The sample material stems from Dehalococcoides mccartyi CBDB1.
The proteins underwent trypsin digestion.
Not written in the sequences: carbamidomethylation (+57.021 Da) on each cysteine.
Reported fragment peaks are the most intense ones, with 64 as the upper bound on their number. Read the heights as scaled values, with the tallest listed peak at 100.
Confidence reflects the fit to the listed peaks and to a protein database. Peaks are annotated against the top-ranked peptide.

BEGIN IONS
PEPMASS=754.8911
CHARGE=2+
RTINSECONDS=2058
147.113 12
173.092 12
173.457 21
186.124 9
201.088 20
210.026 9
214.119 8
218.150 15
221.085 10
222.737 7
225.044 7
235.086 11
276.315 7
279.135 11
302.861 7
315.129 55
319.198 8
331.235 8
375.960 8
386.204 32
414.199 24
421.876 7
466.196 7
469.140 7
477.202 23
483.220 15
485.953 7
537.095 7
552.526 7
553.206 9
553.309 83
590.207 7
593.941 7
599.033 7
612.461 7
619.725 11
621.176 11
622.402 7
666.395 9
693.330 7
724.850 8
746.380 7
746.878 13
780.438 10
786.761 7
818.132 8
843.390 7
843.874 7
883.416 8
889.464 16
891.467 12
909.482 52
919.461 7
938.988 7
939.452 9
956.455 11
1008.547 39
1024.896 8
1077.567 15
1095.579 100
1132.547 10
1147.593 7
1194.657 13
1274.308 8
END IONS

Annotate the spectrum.
147.113 → y1
218.150 → y2
319.198 → y3
553.309 → y5
666.395 → y6
780.438 → y7
909.482 → y8
1008.547 → y9
1095.579 → y10
1194.657 → y11
201.088 → b2
315.129 → b3
414.199 → b4
843.390 → b8
891.467 → y8-H2O
1077.567 → y10-H2O
483.220 → b5-H2O
939.452 → b9-NH3
173.092 → a2
386.204 → a4
746.380 → precursor-NH3^2
186.124 → int(NV-CO)
214.119 → int(NV)
746.878 → precursor-NH3^2+i

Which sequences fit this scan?
AENVSVENIPHTAK
Probability correct: 0.99